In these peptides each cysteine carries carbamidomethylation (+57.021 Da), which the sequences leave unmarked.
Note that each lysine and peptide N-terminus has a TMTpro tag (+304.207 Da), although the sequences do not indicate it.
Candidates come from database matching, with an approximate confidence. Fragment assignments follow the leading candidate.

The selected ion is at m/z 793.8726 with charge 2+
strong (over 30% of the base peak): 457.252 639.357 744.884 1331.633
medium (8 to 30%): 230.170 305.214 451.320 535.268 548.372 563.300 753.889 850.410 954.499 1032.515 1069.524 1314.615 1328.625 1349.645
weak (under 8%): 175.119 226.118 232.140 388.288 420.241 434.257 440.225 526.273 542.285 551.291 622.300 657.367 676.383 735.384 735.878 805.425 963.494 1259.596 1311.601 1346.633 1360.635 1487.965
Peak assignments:
y1 +R 175.119
y2 +G 232.140
y4 +PQ 457.252
b1 +D 420.241
b2 +D 535.268
b3 +S 622.300
b4 +L 735.384
b5 +D 850.410
b6 +L 963.494
y4-NH3 440.225
y5-H3PO4 526.273
y6-H3PO4 639.357
y9-H3PO4 954.499
y10-H3PO4 1069.524
b7-H3PO4 1032.515
parent-H3PO4++ 744.884
internal-PQ 226.118
cleaved tag 305.214
Potential peptides: {"DDSLDLS[Phospho]PQGR": 0.99}
PTMs: phosphorylation on S7; Molecular formula: C56[13C]7H105N16[15N]2O27P; Calculated monoisotopic mass: 1585.7310 Da; Precursor mass error: -0.2 ppm; Explained intensity: 53%; Cleavages seen: 9 of 10; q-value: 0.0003; Protein match: E3 ubiquitin-protein ligase TRIP12 (Trip12, G5E870)

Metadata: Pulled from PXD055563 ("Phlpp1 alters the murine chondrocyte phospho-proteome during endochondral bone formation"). Species sampled: Mus musculus. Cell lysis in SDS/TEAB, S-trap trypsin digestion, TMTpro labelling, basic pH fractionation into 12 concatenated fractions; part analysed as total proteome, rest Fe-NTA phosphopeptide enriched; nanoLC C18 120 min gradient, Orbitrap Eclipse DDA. Digestion protease: trypsin.